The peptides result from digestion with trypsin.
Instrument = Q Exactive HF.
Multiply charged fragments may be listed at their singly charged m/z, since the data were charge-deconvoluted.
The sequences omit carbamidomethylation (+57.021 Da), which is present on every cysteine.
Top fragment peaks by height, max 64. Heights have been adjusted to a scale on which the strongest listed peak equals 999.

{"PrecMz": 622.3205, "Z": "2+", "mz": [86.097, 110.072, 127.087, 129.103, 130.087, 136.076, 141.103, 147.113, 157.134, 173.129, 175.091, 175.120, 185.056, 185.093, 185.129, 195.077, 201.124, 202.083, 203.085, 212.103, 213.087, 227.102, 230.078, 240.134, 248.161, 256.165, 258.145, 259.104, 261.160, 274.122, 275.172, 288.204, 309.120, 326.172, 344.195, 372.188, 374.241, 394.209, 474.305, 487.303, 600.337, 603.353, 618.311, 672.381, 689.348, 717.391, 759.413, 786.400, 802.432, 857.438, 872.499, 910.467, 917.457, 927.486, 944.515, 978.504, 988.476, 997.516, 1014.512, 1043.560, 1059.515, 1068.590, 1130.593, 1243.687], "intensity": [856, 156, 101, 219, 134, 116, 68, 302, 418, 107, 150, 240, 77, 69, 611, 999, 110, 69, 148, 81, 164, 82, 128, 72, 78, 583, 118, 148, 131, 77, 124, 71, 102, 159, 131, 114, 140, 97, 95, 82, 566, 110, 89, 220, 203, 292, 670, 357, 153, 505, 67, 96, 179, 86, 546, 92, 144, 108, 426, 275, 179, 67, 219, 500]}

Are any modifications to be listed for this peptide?
No.

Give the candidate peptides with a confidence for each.
ALAMAGEPEVQK (prob. 0.99)

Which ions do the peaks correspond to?
86.10 is imm(L/I), 129.10 is y1-H2O, 130.09 is y1-NH3, 147.11 is y1, 157.13 is a2, 185.13 is b2, 256.17 is b3, 258.15 is y2-NH3, 274.12 is internal AMA, 275.17 is y2, 326.17 is internal PEV, 374.24 is y3, 600.34 is y5, 786.40 is y7, 857.44 is y8, 988.48 is y9, 1059.52 is y10

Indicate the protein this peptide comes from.
Tetratricopeptide repeat protein (SRIMR7_32180, A0ABY3Z947), residues 531 to 542.

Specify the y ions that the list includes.
y1, y2, y3, y5, y7, y8, y9 and y10.

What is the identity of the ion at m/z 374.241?
m/z: 374.241 | Ion: y3 | Description: the last 3 residues (VQK), charge 1+

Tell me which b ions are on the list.
b2 and b3.